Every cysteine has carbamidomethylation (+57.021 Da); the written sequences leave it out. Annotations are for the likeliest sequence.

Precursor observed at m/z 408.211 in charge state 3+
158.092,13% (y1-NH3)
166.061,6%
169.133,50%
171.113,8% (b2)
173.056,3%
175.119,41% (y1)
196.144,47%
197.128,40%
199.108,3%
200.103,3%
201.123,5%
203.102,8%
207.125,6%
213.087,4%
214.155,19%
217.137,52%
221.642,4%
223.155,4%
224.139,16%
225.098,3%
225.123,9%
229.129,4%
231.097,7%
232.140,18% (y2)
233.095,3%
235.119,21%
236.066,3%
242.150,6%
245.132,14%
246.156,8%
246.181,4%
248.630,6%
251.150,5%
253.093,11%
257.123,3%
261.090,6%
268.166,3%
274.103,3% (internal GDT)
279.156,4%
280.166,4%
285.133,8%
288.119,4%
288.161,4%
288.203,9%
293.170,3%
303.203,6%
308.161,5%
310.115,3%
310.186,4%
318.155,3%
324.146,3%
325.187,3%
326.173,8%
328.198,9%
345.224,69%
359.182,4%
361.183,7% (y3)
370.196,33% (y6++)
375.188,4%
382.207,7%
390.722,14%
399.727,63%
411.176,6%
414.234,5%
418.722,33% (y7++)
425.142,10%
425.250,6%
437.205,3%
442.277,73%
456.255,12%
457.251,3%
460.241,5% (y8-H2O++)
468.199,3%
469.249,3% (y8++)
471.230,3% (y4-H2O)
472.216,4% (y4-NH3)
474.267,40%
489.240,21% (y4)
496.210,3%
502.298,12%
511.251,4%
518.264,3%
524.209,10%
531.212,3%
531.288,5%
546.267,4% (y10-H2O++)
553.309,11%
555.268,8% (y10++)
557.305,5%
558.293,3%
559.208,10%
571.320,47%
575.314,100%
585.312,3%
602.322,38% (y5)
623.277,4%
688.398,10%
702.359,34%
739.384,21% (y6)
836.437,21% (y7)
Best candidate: LGDTPHLQEGR
Confidence: 0.99
PTMs: none
Monoisotopic mass: 1221.6102 Da
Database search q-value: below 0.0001
Taxon: Ruegeria pomeroyi
Measured neutral mass: 1221.611 Da

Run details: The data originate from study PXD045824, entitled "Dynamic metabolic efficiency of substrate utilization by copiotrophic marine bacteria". Species listed for the study: Alteromonas macleodii and Ruegeria pomeroyi DSS-3. Conditions of this sample: strain: DSS-3; material: cells; medium: glucose + acetate. The proteins had been digested by trypsin. Acquisition was done on Orbitrap Fusion.